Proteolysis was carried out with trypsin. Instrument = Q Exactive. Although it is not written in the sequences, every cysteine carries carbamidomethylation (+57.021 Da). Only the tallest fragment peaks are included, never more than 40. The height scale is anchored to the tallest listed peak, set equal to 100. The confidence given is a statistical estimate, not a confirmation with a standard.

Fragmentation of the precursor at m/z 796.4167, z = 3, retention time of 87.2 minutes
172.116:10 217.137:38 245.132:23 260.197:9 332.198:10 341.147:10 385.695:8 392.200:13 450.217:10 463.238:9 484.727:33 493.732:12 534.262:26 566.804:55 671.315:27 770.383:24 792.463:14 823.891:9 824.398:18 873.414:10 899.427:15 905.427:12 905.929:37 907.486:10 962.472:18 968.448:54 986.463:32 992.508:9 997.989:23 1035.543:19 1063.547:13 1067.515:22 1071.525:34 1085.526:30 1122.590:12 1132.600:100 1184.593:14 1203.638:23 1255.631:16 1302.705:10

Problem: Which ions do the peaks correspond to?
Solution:
| m/z | ion |
|---|---|
| 260.197 | y2+ |
| 341.147 | int(PGAD) |
| 385.695 | b7++ |
| 450.217 | b8++ |
| 484.727 | b9-H2O++ |
| 493.732 | b9++ |
| 534.262 | b10-H2O++ |
| 566.804 | y11++ |
| 671.315 | b6+ |
| 770.383 | b7+ |
| 792.463 | y7+ |
| 899.427 | b8+ |
| 907.486 | y8+ |
| 968.448 | b9-H2O+ |
| 986.463 | b9+ |
| 1035.543 | y10+ |
| 1067.515 | b10-H2O+ |
| 1085.526 | b10+ |
| 1132.600 | y11+ |
| 1184.593 | b11+ |
| 1203.638 | y12+ |
| 1255.631 | b12+ |
| 1302.705 | y13+ |

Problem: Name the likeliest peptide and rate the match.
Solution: HLFSGEVESVVAPGADGQFTVLK
Confidence: 0.90
Not ruled out: -

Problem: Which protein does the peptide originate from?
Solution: ATP synthase epsilon chain (atpC, A0ABX6EJM9, Methylocystis rosea), residues 14 to 36.